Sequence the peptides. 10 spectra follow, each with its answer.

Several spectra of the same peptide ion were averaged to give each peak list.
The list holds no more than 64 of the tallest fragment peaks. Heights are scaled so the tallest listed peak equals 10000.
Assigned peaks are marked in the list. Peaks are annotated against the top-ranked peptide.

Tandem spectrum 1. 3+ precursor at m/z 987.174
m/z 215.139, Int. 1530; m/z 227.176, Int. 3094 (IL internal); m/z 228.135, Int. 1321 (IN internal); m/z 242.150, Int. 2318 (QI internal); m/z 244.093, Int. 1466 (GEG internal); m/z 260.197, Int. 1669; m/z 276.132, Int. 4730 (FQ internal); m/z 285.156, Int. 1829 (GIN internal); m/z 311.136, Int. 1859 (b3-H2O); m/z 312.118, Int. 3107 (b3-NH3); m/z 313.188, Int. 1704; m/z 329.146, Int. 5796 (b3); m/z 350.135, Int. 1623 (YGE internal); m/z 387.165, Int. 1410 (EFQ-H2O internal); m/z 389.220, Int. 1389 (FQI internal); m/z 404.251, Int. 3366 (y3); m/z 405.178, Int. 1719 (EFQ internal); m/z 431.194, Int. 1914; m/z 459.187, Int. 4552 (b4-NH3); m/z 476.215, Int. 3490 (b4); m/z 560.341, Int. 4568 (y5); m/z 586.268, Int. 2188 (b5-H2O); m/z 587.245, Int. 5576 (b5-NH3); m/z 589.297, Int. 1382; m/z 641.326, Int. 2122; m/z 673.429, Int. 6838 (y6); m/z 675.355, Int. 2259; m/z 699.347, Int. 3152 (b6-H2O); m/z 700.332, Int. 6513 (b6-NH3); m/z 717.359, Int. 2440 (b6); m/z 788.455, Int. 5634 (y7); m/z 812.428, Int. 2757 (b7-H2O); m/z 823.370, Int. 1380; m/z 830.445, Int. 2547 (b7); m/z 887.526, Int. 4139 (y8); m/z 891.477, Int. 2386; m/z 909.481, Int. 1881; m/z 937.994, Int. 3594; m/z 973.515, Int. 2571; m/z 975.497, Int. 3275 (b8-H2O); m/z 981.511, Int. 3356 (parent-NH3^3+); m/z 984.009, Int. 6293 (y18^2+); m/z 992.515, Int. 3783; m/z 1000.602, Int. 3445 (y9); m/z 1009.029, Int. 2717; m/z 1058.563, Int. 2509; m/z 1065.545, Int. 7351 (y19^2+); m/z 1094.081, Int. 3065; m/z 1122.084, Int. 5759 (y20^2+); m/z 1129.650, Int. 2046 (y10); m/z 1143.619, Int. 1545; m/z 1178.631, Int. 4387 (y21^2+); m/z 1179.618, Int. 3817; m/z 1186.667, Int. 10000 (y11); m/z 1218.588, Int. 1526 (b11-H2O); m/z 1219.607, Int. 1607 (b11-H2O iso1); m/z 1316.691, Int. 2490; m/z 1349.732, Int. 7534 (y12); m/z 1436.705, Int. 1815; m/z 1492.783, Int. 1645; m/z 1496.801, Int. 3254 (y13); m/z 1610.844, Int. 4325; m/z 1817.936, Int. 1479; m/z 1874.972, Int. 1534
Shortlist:
* QAEFQILYGEGINFYGELVDLGVKEK | 0.99
Calculated monoisotopic mass: 2958.5015 Da | Source protein: Protein RecA (recA, P0A7G6) | Residues: 258-283

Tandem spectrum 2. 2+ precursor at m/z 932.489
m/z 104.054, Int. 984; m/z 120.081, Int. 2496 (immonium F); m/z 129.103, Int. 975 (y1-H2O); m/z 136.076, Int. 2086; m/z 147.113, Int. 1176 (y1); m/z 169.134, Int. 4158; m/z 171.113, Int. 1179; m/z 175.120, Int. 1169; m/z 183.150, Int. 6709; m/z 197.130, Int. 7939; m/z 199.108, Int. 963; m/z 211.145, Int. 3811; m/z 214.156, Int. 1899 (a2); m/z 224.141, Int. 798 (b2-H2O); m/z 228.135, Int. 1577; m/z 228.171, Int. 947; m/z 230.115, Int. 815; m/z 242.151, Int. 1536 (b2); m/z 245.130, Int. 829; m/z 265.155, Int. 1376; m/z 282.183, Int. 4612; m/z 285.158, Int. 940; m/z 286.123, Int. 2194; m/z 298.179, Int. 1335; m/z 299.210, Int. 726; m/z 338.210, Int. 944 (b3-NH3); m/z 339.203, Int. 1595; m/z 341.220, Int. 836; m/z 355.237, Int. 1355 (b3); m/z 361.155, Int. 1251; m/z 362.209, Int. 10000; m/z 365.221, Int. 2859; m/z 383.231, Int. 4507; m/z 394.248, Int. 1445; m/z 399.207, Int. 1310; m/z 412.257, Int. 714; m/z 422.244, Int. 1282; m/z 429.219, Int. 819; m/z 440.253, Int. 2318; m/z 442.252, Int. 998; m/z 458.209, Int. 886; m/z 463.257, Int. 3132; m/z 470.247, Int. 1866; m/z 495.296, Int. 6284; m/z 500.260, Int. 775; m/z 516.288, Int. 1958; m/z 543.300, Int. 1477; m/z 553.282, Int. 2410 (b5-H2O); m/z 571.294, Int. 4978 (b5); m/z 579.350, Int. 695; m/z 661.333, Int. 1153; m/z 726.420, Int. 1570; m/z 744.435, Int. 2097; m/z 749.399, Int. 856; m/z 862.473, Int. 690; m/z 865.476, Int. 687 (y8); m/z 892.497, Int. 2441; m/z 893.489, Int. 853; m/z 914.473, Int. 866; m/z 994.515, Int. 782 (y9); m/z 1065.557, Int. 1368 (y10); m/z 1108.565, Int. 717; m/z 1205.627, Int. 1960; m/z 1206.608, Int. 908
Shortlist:
* QLIESN[Deamidated]IAEFAATQVTK | 0.90
Calculated monoisotopic mass: 1862.9626 Da | Source protein: Exu regulon transcriptional regulator (exuR, P0ACL2) | Residues: 102-118

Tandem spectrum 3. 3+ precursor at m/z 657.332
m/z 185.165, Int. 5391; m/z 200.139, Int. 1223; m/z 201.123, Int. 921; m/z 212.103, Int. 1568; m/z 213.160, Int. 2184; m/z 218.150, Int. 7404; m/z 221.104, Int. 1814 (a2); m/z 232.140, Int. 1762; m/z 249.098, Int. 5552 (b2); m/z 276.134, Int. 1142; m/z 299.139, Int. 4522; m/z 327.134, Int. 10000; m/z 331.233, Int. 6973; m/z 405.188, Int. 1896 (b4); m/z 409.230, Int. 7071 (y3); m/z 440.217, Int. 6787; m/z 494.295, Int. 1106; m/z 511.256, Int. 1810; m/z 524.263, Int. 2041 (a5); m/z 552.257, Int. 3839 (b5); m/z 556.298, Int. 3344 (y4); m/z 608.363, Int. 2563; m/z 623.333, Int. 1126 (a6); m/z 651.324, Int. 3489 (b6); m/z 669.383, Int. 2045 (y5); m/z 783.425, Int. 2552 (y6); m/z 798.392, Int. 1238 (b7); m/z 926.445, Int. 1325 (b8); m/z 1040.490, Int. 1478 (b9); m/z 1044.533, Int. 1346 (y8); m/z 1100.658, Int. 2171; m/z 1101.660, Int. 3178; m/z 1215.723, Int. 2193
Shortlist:
* Q[Gln->pyro-Glu]HVGFVFQNFNLFPHR | 0.99
Calculated monoisotopic mass: 1968.9747 Da | Source protein: L-cystine transport system ATP-binding protein TcyN (tcyN, P37774) | Residues: 85-100

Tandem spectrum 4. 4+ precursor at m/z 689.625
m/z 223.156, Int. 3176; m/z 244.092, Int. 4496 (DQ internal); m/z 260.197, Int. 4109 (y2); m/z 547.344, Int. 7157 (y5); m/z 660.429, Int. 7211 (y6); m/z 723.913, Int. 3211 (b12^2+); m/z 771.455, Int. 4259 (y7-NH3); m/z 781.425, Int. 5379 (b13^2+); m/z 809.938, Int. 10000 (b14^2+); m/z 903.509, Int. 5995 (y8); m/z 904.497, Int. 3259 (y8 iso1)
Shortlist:
* RALIVTDRFLFNN[Deamidated]GYADQITSVLK | 0.90
Calculated monoisotopic mass: 2754.4705 Da | Source protein: Bifunctional aldehyde-alcohol dehydrogenase AdhE (adhE, P0A9Q7) | Residues: 481-504

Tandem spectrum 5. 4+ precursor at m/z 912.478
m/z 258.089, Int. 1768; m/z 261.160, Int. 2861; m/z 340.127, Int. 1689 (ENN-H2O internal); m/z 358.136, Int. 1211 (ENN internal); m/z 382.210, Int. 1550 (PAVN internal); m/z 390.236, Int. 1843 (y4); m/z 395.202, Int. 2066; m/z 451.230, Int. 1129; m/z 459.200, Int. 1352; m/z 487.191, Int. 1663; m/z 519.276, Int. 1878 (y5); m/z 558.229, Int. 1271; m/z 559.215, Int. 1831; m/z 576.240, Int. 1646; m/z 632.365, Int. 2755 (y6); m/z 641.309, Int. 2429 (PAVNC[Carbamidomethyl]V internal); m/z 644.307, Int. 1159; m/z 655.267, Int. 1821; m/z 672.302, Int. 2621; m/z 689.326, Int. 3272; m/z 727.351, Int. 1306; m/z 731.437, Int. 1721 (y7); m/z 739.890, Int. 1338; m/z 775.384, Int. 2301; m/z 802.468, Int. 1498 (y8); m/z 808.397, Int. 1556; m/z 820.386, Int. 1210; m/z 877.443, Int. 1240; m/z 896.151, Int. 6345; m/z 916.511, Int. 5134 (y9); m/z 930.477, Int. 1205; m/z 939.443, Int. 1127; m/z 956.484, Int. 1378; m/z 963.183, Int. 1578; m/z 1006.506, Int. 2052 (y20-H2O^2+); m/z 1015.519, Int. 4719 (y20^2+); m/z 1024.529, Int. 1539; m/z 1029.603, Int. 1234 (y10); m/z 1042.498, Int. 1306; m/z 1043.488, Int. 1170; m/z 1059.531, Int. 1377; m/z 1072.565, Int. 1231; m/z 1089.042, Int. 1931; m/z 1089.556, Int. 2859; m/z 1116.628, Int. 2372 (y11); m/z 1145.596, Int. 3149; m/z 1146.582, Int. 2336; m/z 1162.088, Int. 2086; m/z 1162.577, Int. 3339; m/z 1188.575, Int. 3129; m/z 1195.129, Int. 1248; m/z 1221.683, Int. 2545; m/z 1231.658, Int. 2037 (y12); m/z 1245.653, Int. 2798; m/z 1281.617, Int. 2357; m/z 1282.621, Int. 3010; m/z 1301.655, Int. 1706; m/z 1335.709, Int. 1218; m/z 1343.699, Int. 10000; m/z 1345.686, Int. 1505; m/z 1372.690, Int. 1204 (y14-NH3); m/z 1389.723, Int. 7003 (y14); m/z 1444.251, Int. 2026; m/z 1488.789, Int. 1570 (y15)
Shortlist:
* QKVFQVAKENNFALPAVNC[Carbamidomethyl]VGTDSINAVLETAAK | 0.90
Calculated monoisotopic mass: 3645.8825 Da | Source protein: Fructose-bisphosphate aldolase class 2 (fbaA, P0AB71) | Residues: 19-52

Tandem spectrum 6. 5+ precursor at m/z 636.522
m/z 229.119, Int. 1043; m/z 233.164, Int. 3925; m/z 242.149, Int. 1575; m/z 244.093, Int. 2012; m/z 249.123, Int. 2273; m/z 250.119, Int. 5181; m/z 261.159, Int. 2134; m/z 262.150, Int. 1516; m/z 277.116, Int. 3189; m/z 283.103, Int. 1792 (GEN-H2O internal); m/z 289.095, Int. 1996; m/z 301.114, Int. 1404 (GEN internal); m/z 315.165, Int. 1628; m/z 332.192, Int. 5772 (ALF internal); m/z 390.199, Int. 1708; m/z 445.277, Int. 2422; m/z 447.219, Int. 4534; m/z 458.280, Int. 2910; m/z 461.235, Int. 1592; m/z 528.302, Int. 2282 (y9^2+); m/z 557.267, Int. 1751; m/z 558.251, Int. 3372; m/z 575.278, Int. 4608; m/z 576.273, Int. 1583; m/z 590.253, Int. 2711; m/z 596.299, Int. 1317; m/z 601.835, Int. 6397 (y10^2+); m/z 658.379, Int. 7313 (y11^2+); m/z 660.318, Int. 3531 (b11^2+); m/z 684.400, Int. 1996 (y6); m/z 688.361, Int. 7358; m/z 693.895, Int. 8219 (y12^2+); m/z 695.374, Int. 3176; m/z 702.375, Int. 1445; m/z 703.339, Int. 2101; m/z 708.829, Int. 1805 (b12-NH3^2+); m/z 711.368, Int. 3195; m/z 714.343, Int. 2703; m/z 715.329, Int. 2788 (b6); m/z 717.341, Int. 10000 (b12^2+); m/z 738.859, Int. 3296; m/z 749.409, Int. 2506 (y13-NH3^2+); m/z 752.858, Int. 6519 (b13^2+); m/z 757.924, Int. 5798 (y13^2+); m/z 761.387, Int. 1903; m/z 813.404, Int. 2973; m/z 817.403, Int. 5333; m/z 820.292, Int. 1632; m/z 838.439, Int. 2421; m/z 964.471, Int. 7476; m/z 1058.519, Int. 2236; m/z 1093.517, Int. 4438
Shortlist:
* QRAEETRVYGENAC[Carbamidomethyl]QALFQSRPEAIVR | 0.90
Calculated monoisotopic mass: 3177.5738 Da | Source protein: Uncharacterized tRNA/rRNA methyltransferase YfiF (yfiF, P0AGJ5) | Residues: 103-129

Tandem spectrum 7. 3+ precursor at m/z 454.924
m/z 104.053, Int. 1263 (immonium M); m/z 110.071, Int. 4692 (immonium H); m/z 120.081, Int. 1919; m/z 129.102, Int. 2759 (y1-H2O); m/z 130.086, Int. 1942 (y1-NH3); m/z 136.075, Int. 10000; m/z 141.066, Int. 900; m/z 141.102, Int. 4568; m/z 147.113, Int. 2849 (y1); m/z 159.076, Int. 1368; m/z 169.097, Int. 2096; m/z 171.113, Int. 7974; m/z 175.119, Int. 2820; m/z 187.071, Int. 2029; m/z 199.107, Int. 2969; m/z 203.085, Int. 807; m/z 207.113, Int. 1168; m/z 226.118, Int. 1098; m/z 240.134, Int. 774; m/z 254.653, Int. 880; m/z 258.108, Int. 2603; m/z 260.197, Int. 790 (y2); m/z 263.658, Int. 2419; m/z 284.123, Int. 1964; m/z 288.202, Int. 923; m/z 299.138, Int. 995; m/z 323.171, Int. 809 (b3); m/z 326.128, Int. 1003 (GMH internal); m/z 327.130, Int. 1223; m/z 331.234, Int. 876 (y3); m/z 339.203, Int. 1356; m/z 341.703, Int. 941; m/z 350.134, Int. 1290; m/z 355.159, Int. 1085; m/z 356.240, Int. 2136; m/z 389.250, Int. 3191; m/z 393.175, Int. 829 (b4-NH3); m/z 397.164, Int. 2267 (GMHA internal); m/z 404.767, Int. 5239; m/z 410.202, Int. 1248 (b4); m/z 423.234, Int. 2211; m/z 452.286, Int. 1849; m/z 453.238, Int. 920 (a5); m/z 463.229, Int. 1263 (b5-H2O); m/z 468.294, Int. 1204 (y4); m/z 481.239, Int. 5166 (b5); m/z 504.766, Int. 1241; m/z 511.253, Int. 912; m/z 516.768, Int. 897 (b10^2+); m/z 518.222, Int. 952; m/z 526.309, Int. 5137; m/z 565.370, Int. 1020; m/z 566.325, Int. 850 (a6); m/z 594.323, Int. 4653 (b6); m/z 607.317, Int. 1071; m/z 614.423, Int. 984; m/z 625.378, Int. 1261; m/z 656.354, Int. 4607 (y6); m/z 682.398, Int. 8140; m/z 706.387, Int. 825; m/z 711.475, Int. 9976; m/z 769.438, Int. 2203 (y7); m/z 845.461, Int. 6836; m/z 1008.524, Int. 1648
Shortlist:
* PPQSAILGMHAIK | 0.99
Calculated monoisotopic mass: 1361.7489 Da | Source protein: Dihydrolipoyllysine-residue succinyltransferase component of 2-oxoglutarate dehydrogenase complex (sucB, P0AFG6) | Residues: 340-352

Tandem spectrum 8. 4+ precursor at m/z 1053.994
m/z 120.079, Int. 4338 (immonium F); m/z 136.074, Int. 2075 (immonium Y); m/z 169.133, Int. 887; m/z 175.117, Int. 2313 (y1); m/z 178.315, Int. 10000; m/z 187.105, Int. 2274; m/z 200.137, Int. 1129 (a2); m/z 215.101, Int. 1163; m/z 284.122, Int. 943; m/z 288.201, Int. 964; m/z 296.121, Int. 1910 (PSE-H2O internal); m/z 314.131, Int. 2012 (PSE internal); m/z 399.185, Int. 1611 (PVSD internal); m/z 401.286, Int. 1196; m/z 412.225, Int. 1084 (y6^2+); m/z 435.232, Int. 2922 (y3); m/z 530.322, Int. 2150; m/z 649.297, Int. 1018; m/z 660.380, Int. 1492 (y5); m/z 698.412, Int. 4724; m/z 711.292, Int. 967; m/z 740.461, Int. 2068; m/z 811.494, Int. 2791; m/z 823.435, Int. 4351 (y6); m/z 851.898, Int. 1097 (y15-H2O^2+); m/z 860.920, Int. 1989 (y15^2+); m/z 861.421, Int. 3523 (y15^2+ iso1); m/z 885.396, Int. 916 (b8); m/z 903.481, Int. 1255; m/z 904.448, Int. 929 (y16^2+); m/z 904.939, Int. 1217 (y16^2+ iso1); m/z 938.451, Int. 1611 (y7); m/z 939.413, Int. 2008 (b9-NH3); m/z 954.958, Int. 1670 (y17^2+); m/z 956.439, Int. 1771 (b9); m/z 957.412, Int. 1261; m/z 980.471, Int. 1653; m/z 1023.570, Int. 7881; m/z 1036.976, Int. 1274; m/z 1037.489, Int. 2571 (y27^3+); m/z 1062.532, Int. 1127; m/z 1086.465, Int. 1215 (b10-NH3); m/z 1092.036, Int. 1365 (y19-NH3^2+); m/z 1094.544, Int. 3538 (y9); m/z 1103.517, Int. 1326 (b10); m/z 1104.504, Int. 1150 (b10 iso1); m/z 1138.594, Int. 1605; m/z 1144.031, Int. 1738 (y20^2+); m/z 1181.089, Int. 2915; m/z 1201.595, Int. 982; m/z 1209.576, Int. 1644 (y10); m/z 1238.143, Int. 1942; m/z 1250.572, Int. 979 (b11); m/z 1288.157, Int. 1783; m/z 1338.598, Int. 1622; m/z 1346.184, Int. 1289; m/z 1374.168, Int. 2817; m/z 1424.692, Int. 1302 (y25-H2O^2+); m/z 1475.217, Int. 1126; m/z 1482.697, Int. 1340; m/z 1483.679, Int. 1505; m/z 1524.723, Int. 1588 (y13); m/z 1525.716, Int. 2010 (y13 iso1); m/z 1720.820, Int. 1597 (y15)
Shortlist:
* QVDIAEDNAFFPSEYSLSQYTSPVSDLDGVDYPKPYR | 0.90
Calculated monoisotopic mass: 4211.9488 Da | Source protein: Protein/nucleic acid deglycase 1 (hchA, P31658) | Residues: 10-46

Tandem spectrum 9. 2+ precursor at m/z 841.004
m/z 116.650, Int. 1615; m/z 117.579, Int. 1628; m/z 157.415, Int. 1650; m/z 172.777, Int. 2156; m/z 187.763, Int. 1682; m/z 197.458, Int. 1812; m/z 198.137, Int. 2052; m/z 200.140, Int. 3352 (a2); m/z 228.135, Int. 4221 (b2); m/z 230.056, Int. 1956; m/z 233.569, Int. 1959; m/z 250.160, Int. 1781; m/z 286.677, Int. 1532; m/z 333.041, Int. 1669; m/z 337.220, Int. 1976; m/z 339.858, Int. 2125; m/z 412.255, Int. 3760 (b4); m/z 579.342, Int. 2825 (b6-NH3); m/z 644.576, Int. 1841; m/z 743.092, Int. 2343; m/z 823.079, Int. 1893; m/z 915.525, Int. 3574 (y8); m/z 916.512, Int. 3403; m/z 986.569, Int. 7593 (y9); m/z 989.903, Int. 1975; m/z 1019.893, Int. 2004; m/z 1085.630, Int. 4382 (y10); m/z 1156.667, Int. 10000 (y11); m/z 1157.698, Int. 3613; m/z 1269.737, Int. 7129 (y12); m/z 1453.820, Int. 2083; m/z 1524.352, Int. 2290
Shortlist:
* QVAILAVAGAEKIIER | 0.90
Calculated monoisotopic mass: 1679.9934 Da | Source protein: ATP synthase subunit b (atpF, P0ABA0) | Residues: 123-138

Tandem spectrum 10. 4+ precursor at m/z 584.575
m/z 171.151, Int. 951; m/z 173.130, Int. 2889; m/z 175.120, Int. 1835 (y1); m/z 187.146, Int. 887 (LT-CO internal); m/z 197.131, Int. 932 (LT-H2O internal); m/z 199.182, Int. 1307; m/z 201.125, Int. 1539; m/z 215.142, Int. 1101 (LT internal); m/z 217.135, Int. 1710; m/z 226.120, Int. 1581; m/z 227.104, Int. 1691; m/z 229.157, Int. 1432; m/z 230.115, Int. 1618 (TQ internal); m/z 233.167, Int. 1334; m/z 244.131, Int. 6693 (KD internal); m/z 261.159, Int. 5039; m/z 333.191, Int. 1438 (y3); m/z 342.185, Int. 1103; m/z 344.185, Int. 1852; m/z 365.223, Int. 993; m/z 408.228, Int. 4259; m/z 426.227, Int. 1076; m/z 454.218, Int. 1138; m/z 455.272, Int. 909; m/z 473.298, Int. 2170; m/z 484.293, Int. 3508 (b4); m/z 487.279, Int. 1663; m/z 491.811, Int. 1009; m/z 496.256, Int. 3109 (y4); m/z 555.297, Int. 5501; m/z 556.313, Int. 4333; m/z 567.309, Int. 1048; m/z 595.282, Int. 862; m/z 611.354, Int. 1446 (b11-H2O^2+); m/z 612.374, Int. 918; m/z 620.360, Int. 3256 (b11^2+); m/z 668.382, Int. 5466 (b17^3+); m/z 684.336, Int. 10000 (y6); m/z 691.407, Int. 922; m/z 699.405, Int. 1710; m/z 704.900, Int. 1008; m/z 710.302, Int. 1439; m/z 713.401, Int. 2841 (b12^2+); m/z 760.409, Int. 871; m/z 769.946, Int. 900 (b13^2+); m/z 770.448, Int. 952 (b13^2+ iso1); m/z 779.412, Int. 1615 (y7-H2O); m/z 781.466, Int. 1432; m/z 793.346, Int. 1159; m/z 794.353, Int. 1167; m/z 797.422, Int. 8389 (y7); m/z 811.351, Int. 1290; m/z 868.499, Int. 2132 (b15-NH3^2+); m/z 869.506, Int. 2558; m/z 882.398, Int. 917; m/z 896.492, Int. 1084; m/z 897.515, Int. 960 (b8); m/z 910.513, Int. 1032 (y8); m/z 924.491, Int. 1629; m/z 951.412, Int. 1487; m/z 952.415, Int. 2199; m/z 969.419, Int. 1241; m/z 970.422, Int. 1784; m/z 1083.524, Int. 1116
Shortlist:
* RDIVKDGILTQWLLTSYSAR | 0.99
Calculated monoisotopic mass: 2334.2696 Da

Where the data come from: organism=Escherichia coli. Method used for fragmentation: HCD.